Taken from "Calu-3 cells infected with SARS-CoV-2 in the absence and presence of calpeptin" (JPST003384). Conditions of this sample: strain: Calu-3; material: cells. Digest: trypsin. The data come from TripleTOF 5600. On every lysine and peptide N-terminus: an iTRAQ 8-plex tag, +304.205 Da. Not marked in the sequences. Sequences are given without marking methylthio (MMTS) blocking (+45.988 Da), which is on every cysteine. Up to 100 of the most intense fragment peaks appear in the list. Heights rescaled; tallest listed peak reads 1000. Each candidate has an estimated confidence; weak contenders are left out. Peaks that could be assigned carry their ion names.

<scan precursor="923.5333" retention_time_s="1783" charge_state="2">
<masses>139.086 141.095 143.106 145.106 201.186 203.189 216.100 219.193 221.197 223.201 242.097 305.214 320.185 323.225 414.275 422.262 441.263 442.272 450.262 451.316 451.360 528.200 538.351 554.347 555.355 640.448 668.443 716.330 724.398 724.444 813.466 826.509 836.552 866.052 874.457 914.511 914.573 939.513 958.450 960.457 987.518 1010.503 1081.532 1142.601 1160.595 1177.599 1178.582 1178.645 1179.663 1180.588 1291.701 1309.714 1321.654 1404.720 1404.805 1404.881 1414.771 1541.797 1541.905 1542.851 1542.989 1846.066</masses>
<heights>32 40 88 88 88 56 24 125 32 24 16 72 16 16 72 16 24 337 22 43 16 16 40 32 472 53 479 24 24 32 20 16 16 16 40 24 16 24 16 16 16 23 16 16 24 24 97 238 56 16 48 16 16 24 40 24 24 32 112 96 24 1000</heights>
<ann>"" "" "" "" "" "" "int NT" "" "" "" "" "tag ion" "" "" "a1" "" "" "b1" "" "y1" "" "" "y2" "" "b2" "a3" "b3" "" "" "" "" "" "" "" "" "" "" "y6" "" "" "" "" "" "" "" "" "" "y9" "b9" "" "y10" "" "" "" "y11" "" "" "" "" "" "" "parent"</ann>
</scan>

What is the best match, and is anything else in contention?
{"HLIPAANTGESK": "firm, 99%"}

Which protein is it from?
14-3-3 protein epsilon (YWHAE, P62258), residues 107 to 118.

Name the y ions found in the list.
y1, y2, y6, y9, y10 and y11.

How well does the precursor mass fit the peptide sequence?
Against the calculated m/z of 923.5358, the error is -2.7 ppm.

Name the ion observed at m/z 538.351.
At m/z 538.351 the ion is y2, which denotes the last 2 residues (SK), charge 1+.